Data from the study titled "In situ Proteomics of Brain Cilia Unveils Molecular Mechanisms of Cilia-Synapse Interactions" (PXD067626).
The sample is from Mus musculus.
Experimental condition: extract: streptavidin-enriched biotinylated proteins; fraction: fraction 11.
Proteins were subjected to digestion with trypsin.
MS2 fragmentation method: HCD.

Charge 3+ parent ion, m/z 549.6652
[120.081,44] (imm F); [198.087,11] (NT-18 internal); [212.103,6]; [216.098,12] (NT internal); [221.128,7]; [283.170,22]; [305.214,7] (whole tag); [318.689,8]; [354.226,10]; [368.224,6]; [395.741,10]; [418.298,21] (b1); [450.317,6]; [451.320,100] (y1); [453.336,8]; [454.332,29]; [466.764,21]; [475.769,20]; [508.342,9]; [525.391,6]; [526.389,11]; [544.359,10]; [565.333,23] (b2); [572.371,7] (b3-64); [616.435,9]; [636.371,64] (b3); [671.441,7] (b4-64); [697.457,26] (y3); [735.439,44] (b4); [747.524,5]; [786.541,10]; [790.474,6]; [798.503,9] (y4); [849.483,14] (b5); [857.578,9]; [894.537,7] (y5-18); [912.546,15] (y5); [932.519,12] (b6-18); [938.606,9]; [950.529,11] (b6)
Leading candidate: [TMTpro]-IM[Oxidation]AVNTFVK[TMTpro]
Probability correct: 99%
Other contenders: n/a
Elemental formula: C63[13C]14H129N13[15N]4O19S
Calculated monoisotopic mass: 1645.9722 Da
Precursor error: +0.9 ppm
Cleavages seen: 7 of 8
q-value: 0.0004
Species: Mus musculus
Cleavage: one end was not made by the enzyme